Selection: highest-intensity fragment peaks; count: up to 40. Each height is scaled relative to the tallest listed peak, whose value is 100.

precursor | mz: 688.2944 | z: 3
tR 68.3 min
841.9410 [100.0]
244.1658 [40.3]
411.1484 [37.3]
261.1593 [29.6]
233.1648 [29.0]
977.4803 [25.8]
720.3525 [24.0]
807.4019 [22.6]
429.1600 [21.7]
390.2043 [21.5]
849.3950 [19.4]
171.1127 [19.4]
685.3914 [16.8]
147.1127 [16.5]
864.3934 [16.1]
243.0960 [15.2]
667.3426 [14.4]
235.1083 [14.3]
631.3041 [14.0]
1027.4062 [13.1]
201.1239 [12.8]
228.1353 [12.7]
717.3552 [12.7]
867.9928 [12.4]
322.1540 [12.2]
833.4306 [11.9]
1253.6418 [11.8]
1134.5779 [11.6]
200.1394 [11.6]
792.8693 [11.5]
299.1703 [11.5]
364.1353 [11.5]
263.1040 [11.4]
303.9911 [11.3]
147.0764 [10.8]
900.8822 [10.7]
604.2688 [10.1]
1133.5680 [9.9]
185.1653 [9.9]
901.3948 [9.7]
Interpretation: FDGC(cam)YC(cam)DSIQHLAEGYK 60%
Observed mass: 2061.861 Da
Peak identities:
147.1127: y1
900.8822: y15++
263.1040: b2
147.0764: y2-NH3++
235.1083: a2

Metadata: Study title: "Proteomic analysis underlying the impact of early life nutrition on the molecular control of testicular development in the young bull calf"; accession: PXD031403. organism=Bos taurus. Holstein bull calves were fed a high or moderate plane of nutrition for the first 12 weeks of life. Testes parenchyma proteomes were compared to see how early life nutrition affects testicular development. Recorded for this sample: material: testes parenchyma. enzyme=trypsin. The measurements used Q Exactive as the mass spectrometer and HCD for fragmentation.